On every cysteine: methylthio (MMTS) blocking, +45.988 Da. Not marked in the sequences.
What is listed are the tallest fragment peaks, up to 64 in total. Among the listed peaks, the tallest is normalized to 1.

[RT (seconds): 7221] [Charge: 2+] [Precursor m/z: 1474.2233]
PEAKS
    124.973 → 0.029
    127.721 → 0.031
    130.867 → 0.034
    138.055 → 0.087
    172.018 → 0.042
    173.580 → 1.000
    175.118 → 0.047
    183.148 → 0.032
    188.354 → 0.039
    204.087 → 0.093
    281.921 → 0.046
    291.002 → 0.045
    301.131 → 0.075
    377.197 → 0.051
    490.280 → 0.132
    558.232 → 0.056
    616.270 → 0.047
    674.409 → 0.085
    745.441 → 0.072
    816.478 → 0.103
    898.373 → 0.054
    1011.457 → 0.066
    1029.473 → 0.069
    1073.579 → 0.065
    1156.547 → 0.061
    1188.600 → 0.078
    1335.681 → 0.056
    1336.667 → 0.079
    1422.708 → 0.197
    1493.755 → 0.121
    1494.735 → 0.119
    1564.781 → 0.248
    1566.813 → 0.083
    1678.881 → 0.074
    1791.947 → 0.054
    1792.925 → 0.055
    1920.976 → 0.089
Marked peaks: 1564.781: y15+, 1422.708: y13+, 490.280: y4+, 1493.755: y14+, 816.478: y8+, 674.409: y6+, 1188.600: y11+, 301.131: b2+, 745.441: y7+, 1011.457: b9-NH3+, 1073.579: y10+, 1156.547: b10+, 558.232: b5+, 1335.681: y12+, 898.373: b8-NH3+, 377.197: y3+, 175.118: y1+
ID: NWADAQTQIQNIAASFDQEAAAILMAR (confident, 99%)
Modifications: none
Calculated mass: 2946.4294 Da
Precursor mass error: +0.9 ppm
Bonds covered: 15 of 26
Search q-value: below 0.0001
Protein: Protein transport protein Sec23A (Sec23a, Q01405)
Protein's organism: Mus musculus

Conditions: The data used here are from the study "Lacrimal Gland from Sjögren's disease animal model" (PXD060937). Derived from Mus musculus. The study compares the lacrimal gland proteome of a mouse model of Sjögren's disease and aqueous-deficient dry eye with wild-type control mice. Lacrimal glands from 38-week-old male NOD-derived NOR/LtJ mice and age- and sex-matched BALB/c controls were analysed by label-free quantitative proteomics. Experimental condition: material: lacrimal gland; strain: NOR/LtJ (NOD-derived); health: Sjögren's disease model (dry eye); time: 38 weeks of age; extract: urea lysate, S-Trap tryptic digest. The digestion used trypsin. Instrument: Orbitrap Fusion ETD; fragmentation: HCD.